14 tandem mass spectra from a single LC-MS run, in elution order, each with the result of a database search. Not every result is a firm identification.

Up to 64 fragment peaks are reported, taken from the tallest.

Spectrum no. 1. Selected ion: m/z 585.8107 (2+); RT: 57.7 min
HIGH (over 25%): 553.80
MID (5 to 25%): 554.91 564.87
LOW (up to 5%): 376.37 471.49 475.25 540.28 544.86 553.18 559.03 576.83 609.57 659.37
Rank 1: (tmt)-M(ox)GATFGVSR, probability 0.60
Ions assigned:
p-H2O²⁺	576.83

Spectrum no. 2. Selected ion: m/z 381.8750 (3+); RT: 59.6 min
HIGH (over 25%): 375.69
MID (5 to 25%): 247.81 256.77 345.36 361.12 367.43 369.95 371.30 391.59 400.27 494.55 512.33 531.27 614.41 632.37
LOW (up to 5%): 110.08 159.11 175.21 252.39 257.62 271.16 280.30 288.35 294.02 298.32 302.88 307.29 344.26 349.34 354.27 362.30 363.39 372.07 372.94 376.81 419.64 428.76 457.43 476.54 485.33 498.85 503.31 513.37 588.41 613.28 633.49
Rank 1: (tmt)-DWTHSLR, probability 0.99
Mods: a TMT 6/10/11-plex tag on the N-terminus; Mass error: -0.3 ppm; Share of listed intensity explained: 41%; Species: Paratrimastix pyriformis; Order not shown by the fragments: H4-S5
Ions assigned:
immonium H	110.08
y1	175.21
y4-H2O²⁺	247.81
y4²⁺	256.77
y2	288.35
y5²⁺	307.29
b1	345.36
y6²⁺	400.27
b5²⁺	428.76
b6²⁺	485.33
a2	503.31
y4	512.33
y4 M+1	513.37
b2	531.27
b3-H2O	614.41
b3	632.37
b3 M+1	633.49

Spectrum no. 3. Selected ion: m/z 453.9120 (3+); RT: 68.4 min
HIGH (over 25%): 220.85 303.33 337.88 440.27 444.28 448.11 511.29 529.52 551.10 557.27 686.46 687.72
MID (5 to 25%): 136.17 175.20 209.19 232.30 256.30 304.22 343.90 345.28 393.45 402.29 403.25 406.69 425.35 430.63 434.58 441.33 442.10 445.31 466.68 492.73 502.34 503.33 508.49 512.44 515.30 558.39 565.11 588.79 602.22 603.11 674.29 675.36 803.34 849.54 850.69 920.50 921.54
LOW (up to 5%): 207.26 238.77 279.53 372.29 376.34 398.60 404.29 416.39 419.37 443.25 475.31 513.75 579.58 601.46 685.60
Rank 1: (tmt)-DVLEYAHAGR, probability 0.99
Mods: a TMT 6/10/11-plex tag on the N-terminus; Mass error: -0.3 ppm; Share of listed intensity explained: 72%; Species: Paratrimastix pyriformis; Order not shown by the fragments: none
Ions assigned:
immonium Y	136.17
y1	175.20
y4²⁺	220.85
y2	232.30
y5²⁺	256.30
y3	303.33
y6²⁺	337.88
b1	345.28
y7-H2O²⁺	393.45
y7²⁺	402.29
b5²⁺	425.35
y4	440.27
y4 M+1	441.33
b2	444.28
b2 M+1	445.31
p-H2O³⁺	448.11
y9²⁺	508.49
y5	511.29
y5 M+1	512.44
b7²⁺ or a3	529.52
b3	557.27
b3 M+1	558.39
b8²⁺	565.11
y6	674.29
y6 M+1	675.36
b4	686.46
y7	803.34
b5	849.54
b5 M+1	850.69
b6	920.50
b6 M+1	921.54

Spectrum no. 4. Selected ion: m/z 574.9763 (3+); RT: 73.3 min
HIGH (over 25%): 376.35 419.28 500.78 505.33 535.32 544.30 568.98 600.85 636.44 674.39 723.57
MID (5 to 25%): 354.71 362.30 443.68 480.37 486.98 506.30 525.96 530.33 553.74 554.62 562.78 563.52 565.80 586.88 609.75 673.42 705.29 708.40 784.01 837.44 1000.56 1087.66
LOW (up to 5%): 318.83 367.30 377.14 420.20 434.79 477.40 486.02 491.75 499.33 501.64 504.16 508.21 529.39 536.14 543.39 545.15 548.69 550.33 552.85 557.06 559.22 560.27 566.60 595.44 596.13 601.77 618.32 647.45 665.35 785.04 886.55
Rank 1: (tmt)-HIVEEYSMEK(tmt), probability 0.99
Mods: a TMT 6/10/11-plex tag on the N-terminus and a TMT 6/10/11-plex tag on K10; Mass error: +0.4 ppm; Share of listed intensity explained: 77%; Species: Paratrimastix pyriformis; Order not shown by the fragments: V3-E4
Ions assigned:
y4²⁺	362.30
b1	367.30
y1	376.35
b5²⁺	419.28
y5²⁺	443.68
b2	480.37
b6²⁺	500.78
y2	505.33
y2 M+1	506.30
y6²⁺	508.21
b7-H2O²⁺	535.32
b7²⁺	544.30
p-H2O³⁺	568.98
b8-H2O²⁺	600.85
b8²⁺	609.75
y3	636.44
b9²⁺	674.39
b4	708.40
y4	723.57
b5	837.44
y5	886.55
b6	1000.56
b7	1087.66

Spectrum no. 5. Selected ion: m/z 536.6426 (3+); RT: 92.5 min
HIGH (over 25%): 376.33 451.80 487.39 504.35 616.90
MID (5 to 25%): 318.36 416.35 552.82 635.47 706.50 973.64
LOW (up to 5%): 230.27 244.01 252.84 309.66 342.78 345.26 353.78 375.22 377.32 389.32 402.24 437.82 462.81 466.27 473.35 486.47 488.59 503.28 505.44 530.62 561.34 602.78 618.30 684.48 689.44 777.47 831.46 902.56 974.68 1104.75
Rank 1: (tmt)-HVAFFAAMQK(tmt), probability 0.99
Mods: a TMT 6/10/11-plex tag on the N-terminus and a TMT 6/10/11-plex tag on K10; Mass error: +0.0 ppm; Share of listed intensity explained: 90%; Species: Paratrimastix pyriformis; Order not shown by the fragments: H1-F4
Ions assigned:
y2²⁺	252.84
y3²⁺	318.36
b4²⁺	342.78
y4²⁺	353.78
y1	376.33
y1 M+1	377.32
b5²⁺	416.35
b6²⁺	451.80
y2-H2O	486.47
b7²⁺	487.39
y2	504.35
y2 M+1	505.44
b8²⁺	552.82
b9²⁺	616.90
y3	635.47
b4	684.48
y4	706.50
y5	777.47
b5	831.46
b6	902.56
b7	973.64
b7 M+1	974.68

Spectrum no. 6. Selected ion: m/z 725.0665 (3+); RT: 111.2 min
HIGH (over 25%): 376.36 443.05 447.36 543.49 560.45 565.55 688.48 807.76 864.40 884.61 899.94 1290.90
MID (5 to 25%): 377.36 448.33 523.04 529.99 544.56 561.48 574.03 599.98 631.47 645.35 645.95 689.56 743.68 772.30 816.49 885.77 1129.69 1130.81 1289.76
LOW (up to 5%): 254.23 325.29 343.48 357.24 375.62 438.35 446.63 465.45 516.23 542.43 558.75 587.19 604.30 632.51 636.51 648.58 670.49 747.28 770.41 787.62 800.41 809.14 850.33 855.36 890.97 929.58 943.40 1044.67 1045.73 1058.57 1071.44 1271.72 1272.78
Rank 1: (tmt)-LTVPC(cam)EEAC(cam)PVGAIAK(tmt), probability 0.99
Mods: a TMT 6/10/11-plex tag on the N-terminus, carbamidomethylation on C5, carbamidomethylation on C9 and a TMT 6/10/11-plex tag on K16; Mass error: +4.1 ppm; Share of listed intensity explained: 86%; Order not shown by the fragments: L1-V3, P4-C5
Ions assigned:
y1	376.36
y1 M+1	377.36
y7²⁺	443.05
y2	447.36
y2 M+1	448.33
y8²⁺	523.04
b7²⁺	529.99
y3-H2O	542.43
b3	543.49
b3 M+1	544.56
y3	560.45
y3 M+1	561.48
b8²⁺	565.55
y4	631.47
y4 M+1	632.51
b9-H2O²⁺	636.51
b9²⁺	645.35
y5-H2O	670.49
y5	688.48
y5 M+1	689.56
b11²⁺	743.68
b12²⁺	772.30
y6	787.62
b5	800.41
b13²⁺	807.76
b14²⁺	864.40
y7	884.61
y7 M+1	885.77
b15²⁺	899.94
b6	929.58
y8	1044.67
y8 M+1	1045.73
b7	1058.57
b8	1129.69
b9-H2O	1271.72
b9-H2O M+1	1272.78
b9	1289.76

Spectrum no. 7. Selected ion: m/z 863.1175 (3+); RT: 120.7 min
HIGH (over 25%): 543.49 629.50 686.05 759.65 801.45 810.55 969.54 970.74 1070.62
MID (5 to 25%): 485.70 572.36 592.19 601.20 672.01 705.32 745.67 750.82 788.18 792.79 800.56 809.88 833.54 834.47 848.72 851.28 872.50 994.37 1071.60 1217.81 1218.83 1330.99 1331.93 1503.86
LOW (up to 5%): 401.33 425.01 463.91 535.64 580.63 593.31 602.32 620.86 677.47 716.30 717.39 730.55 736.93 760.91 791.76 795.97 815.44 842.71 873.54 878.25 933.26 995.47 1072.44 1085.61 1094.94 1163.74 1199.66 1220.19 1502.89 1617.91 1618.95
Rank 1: (tmt)-AYQLQHDGDLFTPGVDAELIR, probability 0.99
Mods: a TMT 6/10/11-plex tag on the N-terminus; Mass error: +1.0 ppm; Share of listed intensity explained: 62%; Species: Paratrimastix pyriformis; Order not shown by the fragments: A1-Q3, G8-D9, G14-V15, A17-E18, L19-R21
Ions assigned:
y3	401.33
b6²⁺ or y9²⁺	485.70
b7²⁺	543.49
b3	592.19
b3 M+1	593.31
y5 or y11-NH3²⁺	601.20
b9²⁺	629.50
b10²⁺	686.05
b4	705.32
y6	716.30
y6 M+1	717.39
b11²⁺	759.65
y15-H2O²⁺	800.56
b12²⁺ or y15²⁺	809.88
b5	833.54
b5 M+1	834.47
y8	872.50
y8 M+1	873.54
y9	969.54
b16²⁺	994.37
y10	1070.62
y10 M+1	1071.60
b7	1085.61
y11-H2O	1199.66
y11	1217.81
y12	1330.99
y12 M+1	1331.93
y14	1502.89
y15	1617.91
b12	1618.95

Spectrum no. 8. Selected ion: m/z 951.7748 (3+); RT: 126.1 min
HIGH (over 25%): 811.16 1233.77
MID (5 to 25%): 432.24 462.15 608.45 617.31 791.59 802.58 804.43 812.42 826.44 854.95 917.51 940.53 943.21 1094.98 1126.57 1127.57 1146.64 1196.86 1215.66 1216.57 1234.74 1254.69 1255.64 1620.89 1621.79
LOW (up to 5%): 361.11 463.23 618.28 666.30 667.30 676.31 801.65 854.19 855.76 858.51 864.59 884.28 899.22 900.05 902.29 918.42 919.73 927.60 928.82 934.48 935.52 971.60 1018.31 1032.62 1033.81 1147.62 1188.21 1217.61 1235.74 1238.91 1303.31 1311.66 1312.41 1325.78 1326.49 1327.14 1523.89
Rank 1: (tmt)-SDPFQIDNSPPTAQWNC(cam)GFTEGR, probability 0.99
Mods: a TMT 6/10/11-plex tag on the N-terminus and carbamidomethylation on C17; Mass error: -0.0 ppm; Share of listed intensity explained: 73%; Species: Paratrimastix pyriformis; Order not shown by the fragments: S1-D2, P3-F4, P11-T12, G18-F19, T20-E21, G22-R23
Ions assigned:
b2	432.24
y4	462.15
y4 M+1	463.23
b9²⁺	617.31
y6	666.30
y6 M+1	667.30
b4	676.31
b13-H2O²⁺	791.59
b5	804.43
y14²⁺	811.16
y7	826.44
b14²⁺	864.59
b6	917.51
b6 M+1	918.42
y8	940.53
b7	1032.62
b17²⁺	1094.98
y9	1126.57
y9 M+1	1127.57
b8	1146.64
b8 M+1	1147.62
b19²⁺	1196.86
b9-H2O	1215.66
b9	1233.77
b9 M+1	1234.74
y10	1254.69
y10 M+1	1255.64
b21²⁺	1311.66
y11	1325.78
y13	1523.89
y14	1620.89

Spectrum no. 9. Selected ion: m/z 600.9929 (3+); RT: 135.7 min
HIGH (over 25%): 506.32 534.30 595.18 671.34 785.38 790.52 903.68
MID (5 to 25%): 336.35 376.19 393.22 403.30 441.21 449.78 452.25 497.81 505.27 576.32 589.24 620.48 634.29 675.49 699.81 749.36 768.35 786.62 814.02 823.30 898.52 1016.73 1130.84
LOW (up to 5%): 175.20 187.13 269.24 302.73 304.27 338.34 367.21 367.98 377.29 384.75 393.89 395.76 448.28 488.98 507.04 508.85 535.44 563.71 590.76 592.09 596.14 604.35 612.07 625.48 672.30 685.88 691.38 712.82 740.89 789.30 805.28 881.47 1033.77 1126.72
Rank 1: (tmt)-FAGVADLLNHMVER, probability 0.99
Mods: a TMT 6/10/11-plex tag on the N-terminus; Mass error: +0.7 ppm; Share of listed intensity explained: 80%; Species: Paratrimastix pyriformis; Order not shown by the fragments: F1-A2
Ions assigned:
y1	175.20
y2	304.27
y5²⁺	336.35
y6²⁺	393.22
y3	403.30
b2	448.28
y7²⁺	449.78
b3	505.27
y8²⁺	506.32
b8²⁺	508.85
y4	534.30
y4 M+1	535.44
p-H2O³⁺	595.18
b4	604.35
b10-H2O²⁺	625.48
b10²⁺	634.29
y5	671.34
y5 M+1	672.30
b5	675.49
b11²⁺	699.81
b12²⁺	749.36
y6	785.38
b6	790.52
b13²⁺	814.02
y7-NH3	881.47
y7	898.52
b7	903.68
b8	1016.73
y9	1126.72
b9	1130.84

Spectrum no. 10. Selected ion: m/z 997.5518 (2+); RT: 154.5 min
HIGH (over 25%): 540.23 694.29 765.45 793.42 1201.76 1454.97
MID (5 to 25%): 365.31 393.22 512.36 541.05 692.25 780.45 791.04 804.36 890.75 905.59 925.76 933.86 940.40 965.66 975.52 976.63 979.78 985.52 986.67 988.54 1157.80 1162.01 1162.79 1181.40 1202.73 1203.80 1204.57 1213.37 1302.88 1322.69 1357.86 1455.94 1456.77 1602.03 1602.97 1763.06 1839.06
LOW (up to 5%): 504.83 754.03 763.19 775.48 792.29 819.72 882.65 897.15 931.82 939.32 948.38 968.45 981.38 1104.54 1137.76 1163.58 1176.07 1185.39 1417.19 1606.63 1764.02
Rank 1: (tmt)-YFPGVPLTVVPTFDGR, probability 0.99
Mods: a TMT 6/10/11-plex tag on the N-terminus; Mass error: +0.7 ppm; Share of listed intensity explained: 70%; Species: Paratrimastix pyriformis; Order not shown by the fragments: P6-V10, P11-D14, G15-R16
Ions assigned:
a1	365.31
b1	393.22
a2	512.36
b2	540.23
b2 M+1	541.05
y6	692.25
b4	694.29
a5	765.45
b5-H2O	775.48
b5	793.42
a7	975.52
b7-H2O	985.52
b7-H2O M+1	986.67
p-H2O²⁺	988.54
y11	1201.76
y11 M+1	1202.73
b10	1302.88
y13	1357.86
y14	1454.97
y14 M+1	1455.94
y15	1602.03
y15 M+1	1602.97
b14	1763.06
b14 M+1	1764.02

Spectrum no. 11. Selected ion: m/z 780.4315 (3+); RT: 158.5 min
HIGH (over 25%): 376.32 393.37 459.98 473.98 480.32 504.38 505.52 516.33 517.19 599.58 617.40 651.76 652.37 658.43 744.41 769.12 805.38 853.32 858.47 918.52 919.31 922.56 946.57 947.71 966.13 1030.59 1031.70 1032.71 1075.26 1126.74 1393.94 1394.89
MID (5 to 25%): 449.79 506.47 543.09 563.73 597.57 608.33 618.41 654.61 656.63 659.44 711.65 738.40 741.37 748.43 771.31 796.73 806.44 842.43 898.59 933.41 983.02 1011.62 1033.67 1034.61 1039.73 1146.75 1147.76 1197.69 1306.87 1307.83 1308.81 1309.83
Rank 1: (tmt)-DSIIFLIDC(cam)SPTMLQK(tmt), probability 0.99
Mods: a TMT 6/10/11-plex tag on the N-terminus, carbamidomethylation on C9 and a TMT 6/10/11-plex tag on K16; Mass error: +1.9 ppm; Share of listed intensity explained: 38%; Species: Paratrimastix pyriformis; Order not shown by the fragments: D1-I4, C9-S10, P11-T12
Ions assigned:
y1	376.32
y6²⁺	473.98
y2	504.38
y2 M+1	505.52
y8²⁺	597.57
y3	617.40
y3 M+1	618.41
b4	658.43
b4 M+1	659.44
y10²⁺	711.65
y4	748.43
b12²⁺	796.73
b5	805.38
b5 M+1	806.44
b6 or b14²⁺	918.52
y6	946.57
y6 M+1	947.71
b7	1031.70
b7 M+1	1032.71
b8	1146.75
b8 M+1	1147.76
y9	1308.81

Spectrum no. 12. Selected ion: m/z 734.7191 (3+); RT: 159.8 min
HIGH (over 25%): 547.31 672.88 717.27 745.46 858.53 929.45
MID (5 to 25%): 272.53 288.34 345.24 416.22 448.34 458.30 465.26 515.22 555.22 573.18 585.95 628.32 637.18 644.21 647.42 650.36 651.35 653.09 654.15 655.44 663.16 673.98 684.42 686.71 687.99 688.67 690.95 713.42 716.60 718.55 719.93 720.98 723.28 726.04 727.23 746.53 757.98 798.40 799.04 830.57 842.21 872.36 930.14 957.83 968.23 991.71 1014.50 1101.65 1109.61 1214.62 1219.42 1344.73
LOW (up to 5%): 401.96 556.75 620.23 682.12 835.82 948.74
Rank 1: (tmt)-AFVPWVGDGDALGDDLGLR, probability 0.99
Mods: a TMT 6/10/11-plex tag on the N-terminus; Mass error: +1.6 ppm; Share of listed intensity explained: 54%; Species: Paratrimastix pyriformis; Order not shown by the fragments: A1-F2, V6-D10
Ions assigned:
y2	288.34
y3	345.24
b2	448.34
y4	458.30
y9²⁺	465.26
b3	547.31
y5-H2O	555.22
y5	573.18
b10-H2O²⁺ or y13-H2O²⁺	628.32
y13²⁺ or b10²⁺	637.18
b4	644.21
b11²⁺	672.88
y14²⁺	686.71
y7	745.46
y7 M+1	746.53
b13²⁺	757.98
b5	830.57
y8	858.53
b17²⁺	957.83
b18²⁺	1014.50
b11	1344.73

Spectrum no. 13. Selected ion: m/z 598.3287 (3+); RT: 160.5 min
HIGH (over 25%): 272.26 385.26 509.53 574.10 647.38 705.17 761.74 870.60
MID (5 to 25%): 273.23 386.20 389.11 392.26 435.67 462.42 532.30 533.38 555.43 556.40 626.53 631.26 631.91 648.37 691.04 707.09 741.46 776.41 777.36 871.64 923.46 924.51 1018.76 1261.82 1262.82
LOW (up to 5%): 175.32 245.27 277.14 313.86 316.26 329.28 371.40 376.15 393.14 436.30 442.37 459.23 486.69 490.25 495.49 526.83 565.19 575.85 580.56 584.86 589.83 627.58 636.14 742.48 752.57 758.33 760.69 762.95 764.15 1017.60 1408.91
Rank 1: (tmt)-VLIADEFEDFLPR, probability 0.99
Mods: a TMT 6/10/11-plex tag on the N-terminus; Mass error: +1.8 ppm; Share of listed intensity explained: 81%; Species: Paratrimastix pyriformis; Order not shown by the fragments: P12-R13
Ions assigned:
y2	272.26
b1	329.28
y3	385.26
y3 M+1	386.20
b2	442.37
y7²⁺	462.42
b7²⁺	509.53
y8²⁺	526.83
y4	532.30
y4 M+1	533.38
b3	555.43
b3 M+1	556.40
b8²⁺	574.10
b4	626.53
b4 M+1	627.58
b9²⁺	631.26
y5	647.38
y5 M+1	648.37
b10²⁺	705.17
b5	741.46
b5 M+1	742.48
b11-H2O²⁺	752.57
b11²⁺	761.74
y6	776.41
y6 M+1	777.36
b6	870.60
b6 M+1	871.64
y7	923.46
b7	1017.60
b9	1261.82

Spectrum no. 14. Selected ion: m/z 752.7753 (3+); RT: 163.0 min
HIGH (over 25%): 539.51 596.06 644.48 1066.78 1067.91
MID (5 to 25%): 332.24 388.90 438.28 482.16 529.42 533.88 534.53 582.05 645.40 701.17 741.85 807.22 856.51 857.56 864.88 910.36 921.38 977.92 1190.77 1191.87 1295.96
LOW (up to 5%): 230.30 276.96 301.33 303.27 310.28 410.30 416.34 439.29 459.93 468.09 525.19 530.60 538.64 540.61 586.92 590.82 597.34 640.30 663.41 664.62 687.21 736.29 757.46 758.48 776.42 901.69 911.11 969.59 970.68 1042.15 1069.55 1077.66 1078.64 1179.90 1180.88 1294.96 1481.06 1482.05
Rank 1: (tmt)-AHPQLWDLPIVLDILQR, probability 0.99
Mods: a TMT 6/10/11-plex tag on the N-terminus; Mass error: +2.1 ppm; Share of listed intensity explained: 77%; Species: Paratrimastix pyriformis; Order not shown by the fragments: P3-Q4, P9-I10, Q16-R17
Ions assigned:
b1	301.33
y2	303.27
b4²⁺	332.24
b5²⁺	388.90
a2	410.30
y3	416.34
b2	438.28
b2 M+1	439.29
b6²⁺	482.16
y4	529.42
y4 M+1	530.60
y9²⁺	533.88
b7²⁺	539.51
b8-H2O²⁺	586.92
b8²⁺	596.06
y5	644.48
b4	663.41
b10²⁺	701.17
b11-H2O²⁺ or b11-NH3²⁺	741.85
y6	757.46
b5	776.42
b12²⁺	807.22
y7	856.51
y7 M+1	857.56
b13²⁺	864.88
y15²⁺	910.36
b14²⁺	921.38
b15²⁺	977.92
y9	1066.78
b7	1077.66
b7 M+1	1078.64
y10	1179.90
b8	1190.77
b8 M+1	1191.87
y11	1294.96
y12	1481.06

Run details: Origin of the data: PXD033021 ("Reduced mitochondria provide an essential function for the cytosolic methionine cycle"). This sample is of Paratrimastix pyriformis origin. Conditions of this sample: material: cells; tmt channels: differential centrifugation subcellular fractions (LOPIT). Digestion of the proteins employed trypsin. Note that the data were acquired on Orbitrap Fusion with CID fragmentation. MS2 resolution: low (0.5 m/z tolerance).